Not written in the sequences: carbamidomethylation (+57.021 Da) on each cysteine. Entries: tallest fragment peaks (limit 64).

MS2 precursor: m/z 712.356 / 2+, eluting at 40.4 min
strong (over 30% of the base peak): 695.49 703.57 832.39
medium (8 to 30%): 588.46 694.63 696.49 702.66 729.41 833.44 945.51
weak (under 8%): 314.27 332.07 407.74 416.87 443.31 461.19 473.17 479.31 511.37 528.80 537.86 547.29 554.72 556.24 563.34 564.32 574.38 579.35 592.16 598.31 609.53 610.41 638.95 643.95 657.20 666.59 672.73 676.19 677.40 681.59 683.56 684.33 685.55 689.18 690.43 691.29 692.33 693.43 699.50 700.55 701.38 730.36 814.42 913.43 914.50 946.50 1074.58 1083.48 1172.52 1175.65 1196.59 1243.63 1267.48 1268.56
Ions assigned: 332.07 = b3-H2O; 416.87 = y7 2+; 461.19 = b4-H2O; 479.31 = b4; 511.37 = y4; 564.32 = a5; 574.38 = b5-H2O; 588.46 = y10 2+; 592.16 = b5; 598.31 = y5; 638.95 = y11 2+; 695.49 = y6; 696.49 = y6 isotope; 701.38 = a6; 703.57 = precursor-H2O 2+; 729.41 = b6; 730.36 = b6 isotope; 814.42 = y7-H2O; 832.39 = y7; 833.44 = y7 isotope; 913.43 = b8; 914.50 = b8 isotope; 945.51 = y8; 946.50 = y8 isotope; 1074.58 = y9; 1172.52 = b10; 1175.65 = y10; 1243.63 = b11
Rank 1: FTTEIHPSCVAR[+6.0201] [0.99]
Modified residues: a heavy SILAC label on R12 | Monoisotopic mass: 1422.7021 Da | Intensity explained: 73% | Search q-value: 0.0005 | Protein match: Ephrin type-A receptor 2 (Epha2, Q03145) | Protein positions: 605-616 | Taxon: Mus musculus | Precursor neutral mass: 1422.697 Da | Order not shown by the fragments: C9-V10

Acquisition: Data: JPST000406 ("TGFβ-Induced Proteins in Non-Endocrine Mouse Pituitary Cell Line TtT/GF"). Sampled organism(s): Mus musculus. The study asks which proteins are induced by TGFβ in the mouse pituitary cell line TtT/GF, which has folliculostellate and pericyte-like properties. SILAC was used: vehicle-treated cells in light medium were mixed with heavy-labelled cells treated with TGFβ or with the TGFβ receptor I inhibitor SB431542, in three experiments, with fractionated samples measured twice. Proteins were digested with trypsin. Mass spectrometer used: LTQ Orbitrap. Fragments were measured at unit resolution, so match them within 0.5 m/z.